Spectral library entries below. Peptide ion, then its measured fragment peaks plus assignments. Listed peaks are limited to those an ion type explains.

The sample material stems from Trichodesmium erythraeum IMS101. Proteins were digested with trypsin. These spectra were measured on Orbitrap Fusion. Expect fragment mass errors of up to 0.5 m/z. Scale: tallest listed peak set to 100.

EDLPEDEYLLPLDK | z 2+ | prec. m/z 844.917
147.15 = 4 (y1)
217.12 = 6 (a2)
227.15 = 28 (b2-H2O)
245.12 = 31 (b2)
262.17 = 19 (y2)
340.19 = 3 (b3-H2O)
375.26 = 6 (y3)
454.24 = 7 (y4-H2O)
472.30 = 100 (y4)
473.25 = 19 (y4 M+1)
567.36 = 3 (y5-H2O)
584.22 = 3 (b5)
585.36 = 24 (y5)
586.35 = 7 (y5 M+1)
666.30 = 10 (y11++)
698.45 = 10 (y6)
861.45 = 15 (y7)
862.44 = 5 (y7 M+1)
990.48 = 6 (y8)
991.39 = 4 (b8)
1105.53 = 16 (y9)
1106.48 = 8 (y9 M+1)
1234.54 = 8 (y10)
1235.55 = 5 (y10 M+1)
1331.58 = 15 (y11)
1332.60 = 9 (y11 M+1)
Est. probability: 0.99

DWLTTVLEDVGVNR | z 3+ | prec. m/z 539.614
159.04 = 8 (Imm-W)
175.05 = 13 (y1)
271.11 = 5 (y2-H2O)
274.10 = 19 (a2)
284.09 = 15 (b2-H2O)
302.08 = 25 (b2)
388.21 = 12 (y3)
397.21 = 9 (b3-H2O)
415.12 = 22 (b3)
416.17 = 6 (b3 M+1)
428.13 = 6 (y4-NH3)
445.16 = 100 (y4)
498.18 = 10 (b4-H2O)
516.17 = 7 (b4)
544.25 = 56 (y5)
545.22 = 15 (y5 M+1)
599.29 = 10 (b5-H2O)
642.31 = 7 (y6-NH3)
659.28 = 60 (y6)
660.33 = 19 (y6 M+1)
698.26 = 14 (b6-H2O)
699.32 = 6 (b6-H2O M+1)
770.32 = 13 (y7-H2O)
788.35 = 47 (y7)
789.29 = 19 (y7 M+1)
901.42 = 24 (y8)
902.47 = 7 (y8 M+1)
Est. probability: 0.99